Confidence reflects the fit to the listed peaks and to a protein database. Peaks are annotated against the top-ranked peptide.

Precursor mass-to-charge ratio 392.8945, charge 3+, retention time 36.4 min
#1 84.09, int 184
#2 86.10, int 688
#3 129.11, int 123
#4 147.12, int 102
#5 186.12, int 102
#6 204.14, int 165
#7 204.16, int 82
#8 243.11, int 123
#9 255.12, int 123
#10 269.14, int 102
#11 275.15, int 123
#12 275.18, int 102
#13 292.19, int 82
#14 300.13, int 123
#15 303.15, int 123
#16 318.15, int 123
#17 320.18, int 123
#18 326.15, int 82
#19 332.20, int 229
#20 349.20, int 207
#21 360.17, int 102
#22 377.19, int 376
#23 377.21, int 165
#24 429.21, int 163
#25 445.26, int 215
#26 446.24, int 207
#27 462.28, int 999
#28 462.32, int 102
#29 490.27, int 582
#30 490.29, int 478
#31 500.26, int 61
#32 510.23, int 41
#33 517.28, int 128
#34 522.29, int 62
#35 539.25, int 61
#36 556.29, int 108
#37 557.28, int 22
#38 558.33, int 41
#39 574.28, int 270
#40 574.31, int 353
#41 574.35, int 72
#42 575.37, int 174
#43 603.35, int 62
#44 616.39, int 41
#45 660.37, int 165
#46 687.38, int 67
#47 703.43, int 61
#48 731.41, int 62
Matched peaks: [(462.28, "a4"), (490.27, "b4"), (377.19, "b3"), (332.20, "y4"), (446.24, "y5"), (349.20, "a3"), (575.37, "a5"), (660.37, "b6"), (429.21, "y5-NH3"), (517.28, "y6"), (300.13, "internal GANG"), (303.15, "b2-NH3"), (320.18, "b2"), (186.12, "y2-H2O"), (360.17, "b3-NH3"), (687.38, "y8"), (603.35, "b5"), (731.41, "b7"), (703.43, "a7")]
Proposed sequence: RYGLIGANGAGK, secure, 99%
Modified residues: none; Monoisotopic mass: 1175.6411 Da; Backbone bonds with an ion: 7 of 11; Precursor neutral mass: 1175.662 Da; Residues the ladder does not order: R1-Y2, G9-K12

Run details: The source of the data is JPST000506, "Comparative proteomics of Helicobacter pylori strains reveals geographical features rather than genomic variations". Proteins were digested with trypsin.